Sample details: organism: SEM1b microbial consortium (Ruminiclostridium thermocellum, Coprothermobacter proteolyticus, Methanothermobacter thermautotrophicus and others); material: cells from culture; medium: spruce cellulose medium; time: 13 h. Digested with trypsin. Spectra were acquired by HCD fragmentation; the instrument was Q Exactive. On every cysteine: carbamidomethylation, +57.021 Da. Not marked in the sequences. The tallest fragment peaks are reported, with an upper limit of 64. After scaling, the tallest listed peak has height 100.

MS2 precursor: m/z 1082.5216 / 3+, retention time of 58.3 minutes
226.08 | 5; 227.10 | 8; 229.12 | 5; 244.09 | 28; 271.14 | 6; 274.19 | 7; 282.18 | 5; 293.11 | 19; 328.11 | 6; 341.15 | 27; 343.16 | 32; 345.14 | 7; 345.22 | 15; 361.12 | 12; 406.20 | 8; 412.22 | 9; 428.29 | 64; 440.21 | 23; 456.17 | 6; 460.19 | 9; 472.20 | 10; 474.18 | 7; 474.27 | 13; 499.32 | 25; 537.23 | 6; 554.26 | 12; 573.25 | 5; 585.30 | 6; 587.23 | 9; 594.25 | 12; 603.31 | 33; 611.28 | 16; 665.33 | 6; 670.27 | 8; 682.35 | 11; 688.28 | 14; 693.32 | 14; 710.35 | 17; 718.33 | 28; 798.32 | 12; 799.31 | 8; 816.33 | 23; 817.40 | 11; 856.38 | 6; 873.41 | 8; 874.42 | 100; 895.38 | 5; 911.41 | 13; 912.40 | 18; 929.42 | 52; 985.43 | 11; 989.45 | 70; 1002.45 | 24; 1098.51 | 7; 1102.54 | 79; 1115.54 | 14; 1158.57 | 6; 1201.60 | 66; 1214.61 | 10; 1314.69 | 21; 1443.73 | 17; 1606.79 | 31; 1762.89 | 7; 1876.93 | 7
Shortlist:
1) NEVEDTQIPENVNGVYEIVIDGVDEEAVR via the M+1 peak | strong, 90%
Mods: none; Chemical formula: C138H218N36O54; Monoisotopic mass: 3243.5419 Da; Bonds covered: 22 of 28
Labelled peaks: [(274.19, "y2"), (345.22, "y3"), (474.27, "y4"), (603.31, "y5"), (718.33, "y6"), (817.40, "y7"), (874.42, "y8"), (989.45, "y9"), (1102.54, "y10"), (1201.60, "y11"), (1314.69, "y12"), (1443.73, "y13"), (1606.79, "y14"), (1762.89, "y16"), (1876.93, "y17"), (1158.57, "y21²⁺"), (244.09, "b2"), (343.16, "b3"), (472.20, "b4"), (587.23, "b5"), (688.28, "b6"), (816.33, "b7"), (929.42, "b8"), (585.30, "y5-H2O"), (226.08, "b2-H2O"), (670.27, "b6-H2O"), (798.32, "b7-H2O"), (799.31, "b7-NH3"), (911.41, "b8-H2O"), (912.40, "b8-NH3"), (227.10, "int. PE"), (229.12, "int. EV"), (271.14, "int. VNG"), (293.11, "int. YE"), (341.15, "int. PEN"), (345.14, "int. DTQ"), (406.20, "int. YEI"), (440.21, "int. PENV"), (474.18, "int. EDTQ"), (554.26, "int. PENVN"), (611.28, "int. PENVNG")]